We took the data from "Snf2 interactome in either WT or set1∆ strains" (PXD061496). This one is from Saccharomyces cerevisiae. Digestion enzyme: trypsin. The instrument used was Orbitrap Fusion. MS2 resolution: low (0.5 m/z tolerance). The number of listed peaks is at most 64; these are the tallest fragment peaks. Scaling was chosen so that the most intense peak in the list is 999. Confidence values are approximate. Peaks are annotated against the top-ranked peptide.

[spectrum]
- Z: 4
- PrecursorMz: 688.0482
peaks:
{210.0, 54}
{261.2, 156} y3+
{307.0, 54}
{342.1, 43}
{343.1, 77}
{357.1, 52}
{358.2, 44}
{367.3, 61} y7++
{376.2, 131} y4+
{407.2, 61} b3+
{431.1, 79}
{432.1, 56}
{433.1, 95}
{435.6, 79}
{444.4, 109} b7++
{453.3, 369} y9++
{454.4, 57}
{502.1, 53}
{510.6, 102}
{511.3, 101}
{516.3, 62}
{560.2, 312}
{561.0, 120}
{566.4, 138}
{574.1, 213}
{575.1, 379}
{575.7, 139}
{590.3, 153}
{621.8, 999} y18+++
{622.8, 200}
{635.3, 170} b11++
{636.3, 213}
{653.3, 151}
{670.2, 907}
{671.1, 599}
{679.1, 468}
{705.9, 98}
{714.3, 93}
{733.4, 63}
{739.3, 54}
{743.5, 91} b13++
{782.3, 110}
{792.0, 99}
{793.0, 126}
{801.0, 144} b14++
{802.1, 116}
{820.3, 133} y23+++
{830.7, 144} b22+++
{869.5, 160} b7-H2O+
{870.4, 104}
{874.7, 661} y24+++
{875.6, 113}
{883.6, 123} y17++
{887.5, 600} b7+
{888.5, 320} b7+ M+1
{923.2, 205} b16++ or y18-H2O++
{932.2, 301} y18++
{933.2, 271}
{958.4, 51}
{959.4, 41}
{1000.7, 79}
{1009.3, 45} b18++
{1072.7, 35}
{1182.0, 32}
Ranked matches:
1. KYDEITHPPSTTDDEN[Deamidated]GDKNDN[Deamidated]GGK (confidence 95%)
Chemical formula: C112H169N31O50
Calculated monoisotopic mass: 2748.1635 Da
Species: Saccharomyces cerevisiae
Measured neutral mass: 2748.164 Da
Residues the ladder does not order: E4-H7, P9-T11, T12-D13, E15-N16, G17-D18, K19-D21, G23-K25